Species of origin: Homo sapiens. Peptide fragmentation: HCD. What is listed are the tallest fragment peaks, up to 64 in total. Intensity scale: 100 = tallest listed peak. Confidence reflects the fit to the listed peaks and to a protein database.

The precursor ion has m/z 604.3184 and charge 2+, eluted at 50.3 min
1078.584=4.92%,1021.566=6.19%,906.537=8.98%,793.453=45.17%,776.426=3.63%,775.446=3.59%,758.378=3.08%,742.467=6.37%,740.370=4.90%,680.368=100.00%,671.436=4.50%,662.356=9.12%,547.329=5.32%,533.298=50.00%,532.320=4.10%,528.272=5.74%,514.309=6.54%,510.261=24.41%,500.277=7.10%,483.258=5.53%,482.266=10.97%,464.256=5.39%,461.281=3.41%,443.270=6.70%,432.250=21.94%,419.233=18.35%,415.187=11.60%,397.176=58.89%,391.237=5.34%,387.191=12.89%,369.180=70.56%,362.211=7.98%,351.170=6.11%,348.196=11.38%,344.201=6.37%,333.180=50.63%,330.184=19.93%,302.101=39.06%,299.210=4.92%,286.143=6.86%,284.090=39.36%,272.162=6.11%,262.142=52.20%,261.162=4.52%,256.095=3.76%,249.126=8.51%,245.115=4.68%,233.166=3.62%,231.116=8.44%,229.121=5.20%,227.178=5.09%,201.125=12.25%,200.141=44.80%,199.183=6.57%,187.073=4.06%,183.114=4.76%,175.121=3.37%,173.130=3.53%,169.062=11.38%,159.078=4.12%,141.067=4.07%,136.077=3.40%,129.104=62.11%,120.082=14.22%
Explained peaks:
y2 +KD: 262.142
y3 +A: 333.180
y4 +V: 432.250
y5 +T: 533.298
y6 +F: 680.368
y7 +L: 793.453
y8 +L: 906.537
y9 +D: 1021.566
y10 +G: 1078.584
b2 +EG: 187.073
b3 +D: 302.101
b4 +L: 415.187
b5 +L: 528.272
y2-NH3: 245.115
y6-H2O: 662.356
y7-H2O: 775.446
y7-NH3: 776.426
b2-H2O: 169.062
b3-H2O: 284.090
b4-H2O: 397.176
b5-H2O: 510.261
b7-H2O: 758.378
a2: 159.078
a4: 387.191
a5: 500.277
internal TV-CO: 173.130
internal TV-H2O: 183.114
internal LL-CO: 199.183
internal AK: 200.141
internal TV: 201.125
internal LL: 227.178
internal DL: 229.121
internal FT-H2O: 231.116
internal LF-CO: 233.166
internal FT: 249.126
internal LF: 261.162
internal TVA: 272.162
internal GDL: 286.143
internal VAK: 299.210
internal FTV-H2O: 330.184
internal LFT-H2O: 344.201
internal FTV: 348.196
internal LFT: 362.211
internal FTVA: 419.233
internal LFTV: 461.281
immonium F: 120.082
Candidate: EGDLLFTVAKD - 99%
Formula: C54H86N12O19; Error: +7.5 ppm; Intensity explained: 78%; Bond coverage: 9 of 10; Order not fixed by the main ion series: K10-D11